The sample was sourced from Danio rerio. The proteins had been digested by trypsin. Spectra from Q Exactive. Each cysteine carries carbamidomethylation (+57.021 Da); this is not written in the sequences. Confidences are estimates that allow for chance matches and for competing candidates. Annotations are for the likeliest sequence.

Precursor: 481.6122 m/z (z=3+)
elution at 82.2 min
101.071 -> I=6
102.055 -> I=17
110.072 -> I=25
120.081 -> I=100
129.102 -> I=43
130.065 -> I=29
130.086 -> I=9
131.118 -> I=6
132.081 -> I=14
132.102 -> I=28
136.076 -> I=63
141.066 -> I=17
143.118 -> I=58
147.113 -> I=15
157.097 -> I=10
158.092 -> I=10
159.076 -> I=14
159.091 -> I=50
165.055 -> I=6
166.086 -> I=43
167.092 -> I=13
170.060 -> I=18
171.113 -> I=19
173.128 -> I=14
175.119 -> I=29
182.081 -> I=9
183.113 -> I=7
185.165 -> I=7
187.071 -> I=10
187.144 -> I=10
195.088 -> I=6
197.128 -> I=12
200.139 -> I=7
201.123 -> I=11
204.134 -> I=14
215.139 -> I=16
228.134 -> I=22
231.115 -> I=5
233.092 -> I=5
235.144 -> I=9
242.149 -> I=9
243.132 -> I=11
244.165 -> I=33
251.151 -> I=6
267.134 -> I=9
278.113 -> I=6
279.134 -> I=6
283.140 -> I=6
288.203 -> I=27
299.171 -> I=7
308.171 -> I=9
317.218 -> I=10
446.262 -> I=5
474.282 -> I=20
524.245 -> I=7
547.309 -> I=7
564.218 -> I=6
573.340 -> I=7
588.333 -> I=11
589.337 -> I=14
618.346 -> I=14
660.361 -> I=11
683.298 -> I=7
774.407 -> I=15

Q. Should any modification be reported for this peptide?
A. No reportable modification.

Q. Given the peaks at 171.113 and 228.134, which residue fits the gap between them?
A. A residue mass of 57.021, that of glycine (G), matches the observed gap of 57.021.

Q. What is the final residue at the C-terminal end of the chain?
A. K = lysine.

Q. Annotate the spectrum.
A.
102.055 imm(E)
129.102 y1-H2O
130.086 y1-NH3
143.118 a2
147.113 y1
171.113 b2
200.139 a3
204.134 y2
228.134 b3
317.218 y3
446.262 y4
547.309 y5
618.346 y6

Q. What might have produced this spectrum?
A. AVGVAVATGVATEIGK
Chance of being right: 99%
Not ruled out: none